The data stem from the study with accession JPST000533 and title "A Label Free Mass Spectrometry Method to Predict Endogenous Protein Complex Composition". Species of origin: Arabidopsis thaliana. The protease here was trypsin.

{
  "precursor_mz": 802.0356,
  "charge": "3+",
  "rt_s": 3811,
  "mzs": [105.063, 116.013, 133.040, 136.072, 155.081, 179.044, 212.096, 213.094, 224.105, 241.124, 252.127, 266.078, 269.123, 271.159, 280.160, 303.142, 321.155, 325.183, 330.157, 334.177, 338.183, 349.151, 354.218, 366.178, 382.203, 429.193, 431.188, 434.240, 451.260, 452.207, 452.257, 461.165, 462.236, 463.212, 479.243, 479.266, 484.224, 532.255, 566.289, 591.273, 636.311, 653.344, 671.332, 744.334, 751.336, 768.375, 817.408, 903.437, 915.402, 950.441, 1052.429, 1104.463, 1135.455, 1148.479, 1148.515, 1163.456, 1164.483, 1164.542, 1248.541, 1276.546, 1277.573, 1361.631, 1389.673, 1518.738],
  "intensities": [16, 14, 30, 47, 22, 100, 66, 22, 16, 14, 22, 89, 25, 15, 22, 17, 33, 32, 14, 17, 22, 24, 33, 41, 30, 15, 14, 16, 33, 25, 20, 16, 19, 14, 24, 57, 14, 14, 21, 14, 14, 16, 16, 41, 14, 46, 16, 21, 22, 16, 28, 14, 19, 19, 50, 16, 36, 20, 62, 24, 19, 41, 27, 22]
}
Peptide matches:
- IGYYRDYC(cam)GQLGVDPGPNLSC(cam): 90%
PTMs: carbamidomethylation on C8 and carbamidomethylation on C21
Chemical formula: C104H154N28O34S2
Theoretical neutral mass: 2403.0624 Da
Error: +9.4 ppm
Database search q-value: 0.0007
Neutral mass: 2403.085 Da
Fragment annotation: y2 = 266.078 | y7 = 744.334 | b3 = 334.177 | b5 = 653.344 | b6 = 768.375 | b9 = 1148.479 | b10 = 1276.546 | b5-NH3 = 636.311 | b6-NH3 = 751.336